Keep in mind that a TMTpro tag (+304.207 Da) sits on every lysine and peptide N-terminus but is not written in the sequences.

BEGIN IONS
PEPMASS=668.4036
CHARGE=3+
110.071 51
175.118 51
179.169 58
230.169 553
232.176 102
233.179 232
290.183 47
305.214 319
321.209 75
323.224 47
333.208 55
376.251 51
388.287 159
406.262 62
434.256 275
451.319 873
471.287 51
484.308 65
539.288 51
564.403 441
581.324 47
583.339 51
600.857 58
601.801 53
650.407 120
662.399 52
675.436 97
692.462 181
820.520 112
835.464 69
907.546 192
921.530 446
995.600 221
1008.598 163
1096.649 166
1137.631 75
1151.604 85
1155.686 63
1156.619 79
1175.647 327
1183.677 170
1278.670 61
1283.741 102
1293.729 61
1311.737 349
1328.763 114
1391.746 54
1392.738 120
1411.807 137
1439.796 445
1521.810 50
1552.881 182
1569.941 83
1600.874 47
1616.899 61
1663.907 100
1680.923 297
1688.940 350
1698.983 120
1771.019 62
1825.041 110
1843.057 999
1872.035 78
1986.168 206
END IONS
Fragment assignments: 451.319 (y1), 1439.796 (b7), 564.403 (y2), 1311.737 (b6), 305.214 (whole tag), 434.256 (b1), 995.600 (b3), 907.546 (y5), 1552.881 (b8), 692.462 (y3), 1183.677 (b5), 1096.649 (b4), 1008.598 (y6), 1411.807 (a7), 820.520 (y4), 1283.741 (a6), 675.436 (y3-NH3), 1569.941 (y8), 1137.631 (y7), 1155.686 (a5), 406.262 (a1), 1293.729 (b6-H2O), 662.399 (precursor-H2O^3), 583.339 (b5-H2O^2)
Candidate sequences:
  EKETSQQLK - 99%
PTMs: only the fixed ones
Formula: C69[13C]21H154N16[15N]6O27
Precursor error: +0.5 ppm
Cleavages seen: 8 of 8
Source protein: Early endosome antigen 1 (Eea1, Q8BL66)
Location: 922-930
Taxon: Mus musculus
Neutral mass: 2002.189 Da
Stretches of unproven order: none

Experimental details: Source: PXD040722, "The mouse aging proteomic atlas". Sampled organism(s): Mus musculus. The sample: strain: C57BL/6J; genotype: wild type; mixed in run: ages 6, 15, 24 and 30 months. Digestion: trypsin. Recorded on Orbitrap Fusion Lumos.